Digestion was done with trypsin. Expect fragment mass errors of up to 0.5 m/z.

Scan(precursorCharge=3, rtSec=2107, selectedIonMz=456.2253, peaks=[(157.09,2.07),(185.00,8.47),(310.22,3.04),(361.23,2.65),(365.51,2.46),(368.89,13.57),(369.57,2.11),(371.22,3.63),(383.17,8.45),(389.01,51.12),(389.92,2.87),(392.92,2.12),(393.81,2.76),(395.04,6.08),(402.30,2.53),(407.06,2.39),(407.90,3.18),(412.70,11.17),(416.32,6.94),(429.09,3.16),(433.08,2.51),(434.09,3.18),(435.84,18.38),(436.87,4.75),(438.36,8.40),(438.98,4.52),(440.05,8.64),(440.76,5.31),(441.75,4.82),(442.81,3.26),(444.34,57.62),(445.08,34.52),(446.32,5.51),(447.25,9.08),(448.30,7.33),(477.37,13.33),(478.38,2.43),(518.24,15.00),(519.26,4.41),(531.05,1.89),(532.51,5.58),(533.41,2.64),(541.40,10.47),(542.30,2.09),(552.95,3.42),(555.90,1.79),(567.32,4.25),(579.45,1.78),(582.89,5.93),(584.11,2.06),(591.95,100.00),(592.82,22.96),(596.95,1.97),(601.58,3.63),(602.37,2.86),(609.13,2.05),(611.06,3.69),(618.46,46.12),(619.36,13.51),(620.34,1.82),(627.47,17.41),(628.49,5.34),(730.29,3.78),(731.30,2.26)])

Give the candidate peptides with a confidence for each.
IATQGNYTFSHK
Assignment confidence: good
Other contenders: -

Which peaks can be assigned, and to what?
157.09 a2; 185.00 b2; 371.22 y3; 383.17 y6-NH3 2+ or y6-H2O 2+; 477.37 y8 2+; 518.24 y4; 519.26 y4 M+1; 541.40 y9 2+; 591.95 y10 2+; 618.46 y11-H2O 2+; 627.47 y11 2+